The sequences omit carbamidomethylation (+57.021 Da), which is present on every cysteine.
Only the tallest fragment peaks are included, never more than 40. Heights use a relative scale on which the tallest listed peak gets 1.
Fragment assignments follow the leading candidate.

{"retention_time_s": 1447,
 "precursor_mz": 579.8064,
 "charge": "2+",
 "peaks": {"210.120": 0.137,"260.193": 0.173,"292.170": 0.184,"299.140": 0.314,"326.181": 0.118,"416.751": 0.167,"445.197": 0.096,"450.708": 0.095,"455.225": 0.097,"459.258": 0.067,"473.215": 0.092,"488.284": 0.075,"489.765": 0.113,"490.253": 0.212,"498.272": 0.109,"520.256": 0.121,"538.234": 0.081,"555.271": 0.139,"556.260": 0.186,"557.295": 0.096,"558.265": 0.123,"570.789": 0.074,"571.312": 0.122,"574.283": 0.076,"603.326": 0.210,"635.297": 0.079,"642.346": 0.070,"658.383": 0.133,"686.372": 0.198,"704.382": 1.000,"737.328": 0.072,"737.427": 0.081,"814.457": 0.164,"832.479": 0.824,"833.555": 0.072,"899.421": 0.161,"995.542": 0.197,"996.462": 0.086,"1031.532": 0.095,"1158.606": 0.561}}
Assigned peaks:
260.193	y2 +LK
490.253	y4 +DD
603.326	y5 +I
704.382	y6 +T
832.479	y7 +K
416.751	y7²⁺
995.542	y8 +Y
498.272	y8²⁺
455.225	b3 +YYK
899.421	b7
473.215	y4-NH3
686.372	y6-H2O
814.457	y7-H2O
489.765	y8-NH3²⁺
326.181	b5-H2O²⁺
299.140	a2
570.789	prec-H2O²⁺
1158.606	prec
445.197	internal-TIDD
Putative peptide: YYKTIDDLK (confident, 99%)
Bonds covered: 6 of 8
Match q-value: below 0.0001
Protein match: Keratin, type I cytoskeletal 10 (KRT10, P13645)
Protein's organism: Homo sapiens
Neutral mass: 1157.598 Da
Order taken from the database: L8-K9

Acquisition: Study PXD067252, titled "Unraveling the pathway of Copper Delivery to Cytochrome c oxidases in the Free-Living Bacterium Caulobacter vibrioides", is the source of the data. The biological material was derived from Caulobacter vibrioides NA1000. Recorded for this sample: strain: NA1000; material: whole cells. Proteins were digested with trypsin. Instrument for these spectra: timsTOF Pro.